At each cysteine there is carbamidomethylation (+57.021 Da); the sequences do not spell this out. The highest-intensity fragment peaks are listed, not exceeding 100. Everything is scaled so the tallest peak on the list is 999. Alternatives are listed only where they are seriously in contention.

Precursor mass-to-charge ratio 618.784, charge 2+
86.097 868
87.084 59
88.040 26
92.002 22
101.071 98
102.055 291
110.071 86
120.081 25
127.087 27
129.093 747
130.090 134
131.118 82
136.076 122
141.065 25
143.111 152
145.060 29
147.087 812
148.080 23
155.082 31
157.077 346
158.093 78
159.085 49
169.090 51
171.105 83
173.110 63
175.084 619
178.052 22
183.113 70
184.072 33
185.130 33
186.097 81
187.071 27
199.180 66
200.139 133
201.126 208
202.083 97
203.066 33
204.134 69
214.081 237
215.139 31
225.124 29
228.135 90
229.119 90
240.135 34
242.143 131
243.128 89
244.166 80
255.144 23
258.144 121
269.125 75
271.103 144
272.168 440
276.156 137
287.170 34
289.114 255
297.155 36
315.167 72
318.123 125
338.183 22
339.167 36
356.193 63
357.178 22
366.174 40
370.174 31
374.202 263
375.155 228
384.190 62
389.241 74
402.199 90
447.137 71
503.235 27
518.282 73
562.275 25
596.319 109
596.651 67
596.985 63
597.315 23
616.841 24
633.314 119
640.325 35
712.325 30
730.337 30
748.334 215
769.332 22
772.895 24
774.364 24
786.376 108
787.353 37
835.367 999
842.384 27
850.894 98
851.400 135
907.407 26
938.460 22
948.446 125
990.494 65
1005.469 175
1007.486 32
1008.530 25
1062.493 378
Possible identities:
1) SSGGLSDDEIEK - 99%
Modified residues: none; Calculated mass: 1235.5517 Da; Backbone bonds with an ion: 9 of 11
What each peak is:
ion	m/z
imm L/I	86.097
imm D	88.040
imm E	102.055
internal-SGG-H2O	184.072
internal-SGG	202.083
b3-H2O	214.081
internal-GGL	228.135
y2-H2O	258.144
b4-H2O	271.103
y2	276.156
b4	289.114
internal-SGGL	315.167
a5	374.202
b5-H2O	384.190
y3	389.241
b5	402.199
internal-SDDE	447.137
y9 2+	503.235
y4	518.282
y5	633.314
y6-H2O	730.337
y6	748.334
y7	835.367
y8	948.446
y9	1005.469
y10	1062.493

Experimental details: Sampled organism(s): Musa AAB Group. The protease used was trypsin. Acquired on Q Exactive.